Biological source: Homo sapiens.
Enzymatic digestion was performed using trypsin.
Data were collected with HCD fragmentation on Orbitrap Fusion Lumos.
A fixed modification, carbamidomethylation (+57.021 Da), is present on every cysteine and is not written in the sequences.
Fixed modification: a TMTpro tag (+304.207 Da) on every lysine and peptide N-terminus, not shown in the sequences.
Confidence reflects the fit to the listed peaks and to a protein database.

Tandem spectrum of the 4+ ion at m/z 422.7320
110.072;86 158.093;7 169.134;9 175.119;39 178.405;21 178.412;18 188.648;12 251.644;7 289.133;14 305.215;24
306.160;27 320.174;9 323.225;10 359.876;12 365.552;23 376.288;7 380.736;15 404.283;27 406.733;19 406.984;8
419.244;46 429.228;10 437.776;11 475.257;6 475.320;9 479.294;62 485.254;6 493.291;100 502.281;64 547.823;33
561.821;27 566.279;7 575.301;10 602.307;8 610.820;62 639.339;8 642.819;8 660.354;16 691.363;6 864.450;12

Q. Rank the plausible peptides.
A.
#1 VAERPQHM(+15.99)LMR - 99%

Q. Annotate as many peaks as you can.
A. 110.072 is imm. H | 158.093 is y1-NH3 | 175.119 is y1 | 289.133 is y2-NH3 | 305.215 is intact tag | 306.160 is y2 | 376.288 is a1 | 380.736 is b4++ | 404.283 is b1 | 406.733 is parent-CH4SO++++ | 406.984 is parent-CH4SO++++ M+1 | 419.244 is y3 | 475.320 is b2 | 493.291 is b6++ | 502.281 is y4-CH4SO | 561.821 is b7++ | 566.279 is y4 | 610.820 is y10-CH4SO++ | 639.339 is y5-CH4SO | 642.819 is y10++ | 864.450 is y7-CH4SO

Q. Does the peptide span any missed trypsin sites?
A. None present.

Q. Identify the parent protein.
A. Ribonucleoside-diphosphate reductase large subunit (RRM1, P23921), residues 163 to 173.